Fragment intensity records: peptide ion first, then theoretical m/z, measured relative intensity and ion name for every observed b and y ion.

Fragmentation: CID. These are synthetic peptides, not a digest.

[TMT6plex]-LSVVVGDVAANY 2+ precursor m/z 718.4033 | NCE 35
296.124 -- 90 y2
343.254 -- 30 b1
367.161 -- 50 y3
430.286 -- 10 b2
438.198 -- 50 y4
529.355 -- 140 b3
537.267 -- 30 y5
628.423 -- 999 b4
652.294 -- 20 y6
709.315 -- 290 y7
727.492 -- 220 b5
784.513 -- 30 b6
808.384 -- 70 y8
899.540 -- 180 b7
907.452 -- 50 y9
998.608 -- 270 b8
1069.646 -- 150 b9
1140.683 -- 210 b10

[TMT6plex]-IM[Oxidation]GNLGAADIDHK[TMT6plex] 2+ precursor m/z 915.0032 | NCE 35
376.276 -- 200 y1
513.335 -- 999 y2
628.362 -- 50 y3
741.446 -- 300 y4
774.438 -- 50 b5
856.473 -- 50 y5
927.510 -- 50 y6
1055.568 -- 150 y8
1088.561 -- 250 b9
1316.672 -- 549 b11

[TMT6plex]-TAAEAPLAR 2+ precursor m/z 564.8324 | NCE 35
175.119 -- 140 y1
246.156 -- 20 y2
331.218 -- 190 b1
402.255 -- 170 b2
456.293 -- 130 y4
473.292 -- 180 b3
527.330 -- 999 y5
602.335 -- 929 b4
656.373 -- 110 y6
673.372 -- 719 b5
727.410 -- 210 y7
770.425 -- 40 b6
798.447 -- 370 y8
883.509 -- 250 b7
954.546 -- 260 b8

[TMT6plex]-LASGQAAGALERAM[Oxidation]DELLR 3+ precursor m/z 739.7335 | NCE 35
343.254 -- 100 b1
401.287 -- 100 y3
530.330 -- 999 y4
677.886 -- 100 b12^2
686.403 -- 100 b5
844.435 -- 699 b15^2
908.957 -- 300 b16^2
937.973 -- 100 y18^2
956.536 -- 100 b9
965.499 -- 200 b17^2
1022.041 -- 200 b18^2

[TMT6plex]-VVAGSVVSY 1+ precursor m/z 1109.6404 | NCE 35
329.239 -- 50 b1
428.307 -- 150 b2
499.344 -- 150 b3
556.366 -- 110 b4
643.398 -- 360 b5
742.466 -- 639 b6
781.409 -- 20 y8
841.534 -- 999 b7
928.567 -- 569 b8

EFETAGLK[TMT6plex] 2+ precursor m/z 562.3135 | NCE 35
277.118 -- 50 b2
359.737 -- 50 y5^2
376.276 -- 999 y1
406.161 -- 60 b3
424.258 -- 50 y6^2
489.360 -- 410 y2
497.792 -- 30 y7^2
507.209 -- 50 b4
546.381 -- 949 y3
578.246 -- 200 b5
617.418 -- 420 y4
635.267 -- 100 b6
718.466 -- 160 y5
748.351 -- 260 b7
847.509 -- 50 y6

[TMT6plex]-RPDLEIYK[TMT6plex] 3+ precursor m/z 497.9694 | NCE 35
193.639 -- 10 b1^2
270.173 -- 20 y2^2
299.679 -- 999 b3^2
356.221 -- 60 b4^2
376.276 -- 170 y1
386.271 -- 20 b1
420.742 -- 330 b5^2
477.285 -- 130 b6^2
483.324 -- 20 b2
539.339 -- 360 y2
558.816 -- 70 b7^2
598.351 -- 20 b3
652.423 -- 190 y3
781.466 -- 50 y4
840.478 -- 40 b5
894.550 -- 230 y5
953.562 -- 20 b6

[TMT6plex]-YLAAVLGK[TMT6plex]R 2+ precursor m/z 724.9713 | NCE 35
393.234 -- 870 b1
436.798 -- 37 y6^2
472.316 -- 74 y7^2
506.318 -- 814 b2
528.858 -- 130 y8^2
532.377 -- 74 y2
577.355 -- 740 b3
589.398 -- 481 y3
637.915 -- 462 b8^2
648.392 -- 906 b4
702.482 -- 721 y4
747.460 -- 611 b5
801.551 -- 389 y5
860.544 -- 351 b6
872.588 -- 703 y6
917.566 -- 92 b7
943.625 -- 999 y7
1056.709 -- 888 y8
1274.824 -- 518 b8

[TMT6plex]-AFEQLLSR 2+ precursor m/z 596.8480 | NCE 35
175.119 -- 90 y1
244.663 -- 140 y4^2
262.151 -- 60 y2
301.207 -- 270 b1
375.235 -- 60 y3
448.276 -- 250 b2
488.319 -- 110 y4
577.318 -- 699 b3
616.378 -- 589 y5
705.377 -- 789 b4
745.420 -- 210 y6
818.461 -- 999 b5
892.489 -- 589 y7
931.545 -- 629 b6
1018.577 -- 420 b7

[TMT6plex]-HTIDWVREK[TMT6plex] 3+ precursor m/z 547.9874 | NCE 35
348.698 -- 20 b4^2
367.229 -- 20 b1
376.276 -- 90 y1
441.737 -- 20 b5^2
468.277 -- 20 b2
473.787 -- 999 y5^2
491.271 -- 10 b6^2
505.318 -- 70 y2
531.301 -- 20 y6^2
569.322 -- 10 b7^2
581.361 -- 20 b3
587.843 -- 10 y7^2
633.843 -- 60 b8^2
638.367 -- 70 y8^2
696.388 -- 350 b4
882.467 -- 20 b5

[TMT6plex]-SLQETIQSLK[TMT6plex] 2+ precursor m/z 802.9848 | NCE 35
317.202 -- 340 b1
376.276 -- 849 y1
430.286 -- 370 b2
489.360 -- 440 y2
558.345 -- 759 b3
576.392 -- 899 y3
687.387 -- 999 b4
704.450 -- 839 y4
788.435 -- 689 b5
817.534 -- 450 y5
901.519 -- 529 b6
918.582 -- 959 y6
1029.578 -- 899 b7
1047.625 -- 759 y7
1116.610 -- 390 b8
1175.683 -- 509 y8
1229.694 -- 290 b9
1288.767 -- 270 y9